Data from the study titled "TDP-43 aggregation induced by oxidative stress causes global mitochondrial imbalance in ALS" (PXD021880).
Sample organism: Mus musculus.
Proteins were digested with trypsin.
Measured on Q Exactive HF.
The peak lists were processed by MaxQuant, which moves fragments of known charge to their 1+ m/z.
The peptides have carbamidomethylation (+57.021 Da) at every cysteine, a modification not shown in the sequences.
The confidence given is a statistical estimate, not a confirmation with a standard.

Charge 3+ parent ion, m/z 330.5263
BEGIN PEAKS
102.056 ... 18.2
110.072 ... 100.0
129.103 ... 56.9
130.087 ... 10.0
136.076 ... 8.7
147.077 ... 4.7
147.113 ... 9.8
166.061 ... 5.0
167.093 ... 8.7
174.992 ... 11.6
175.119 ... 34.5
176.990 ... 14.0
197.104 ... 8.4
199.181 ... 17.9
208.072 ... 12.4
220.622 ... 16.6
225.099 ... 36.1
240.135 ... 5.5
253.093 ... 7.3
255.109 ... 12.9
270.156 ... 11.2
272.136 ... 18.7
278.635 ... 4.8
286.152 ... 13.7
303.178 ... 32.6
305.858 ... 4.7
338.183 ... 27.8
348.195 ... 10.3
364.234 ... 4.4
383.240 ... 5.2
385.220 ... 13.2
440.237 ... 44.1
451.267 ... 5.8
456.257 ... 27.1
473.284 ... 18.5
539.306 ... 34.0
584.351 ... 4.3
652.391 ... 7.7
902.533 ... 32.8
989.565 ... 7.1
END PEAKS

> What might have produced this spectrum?
SHLIVHQR
Est. probability: 0.99
Other contenders: none

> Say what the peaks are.
110.072 [imm H] | 175.119 [y1] | 197.104 [a2] | 220.622 [y3++] | 225.099 [b2] | 270.156 [y4++] | 286.152 [y2-NH3] | 303.178 [y2] | 338.183 [b3] | 364.234 [internal HLI] | 383.240 [y6++] | 440.237 [y3] | 451.267 [b4] | 539.306 [y4] | 652.391 [y5] | 902.533 [y7] | 989.565 [precursor]

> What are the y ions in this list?
y1, y2, y3, y4, y5, y6 and y7.

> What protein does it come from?
Zinc finger protein 37 (Zfp37, P17141), residues 520 to 527; it is shared, with other genes numbering 5.

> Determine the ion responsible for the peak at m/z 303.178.
The signal at m/z 303.178 corresponds to y2, namely the last 2 residues (QR), charge 1+.

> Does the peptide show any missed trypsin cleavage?
No missed cleavages.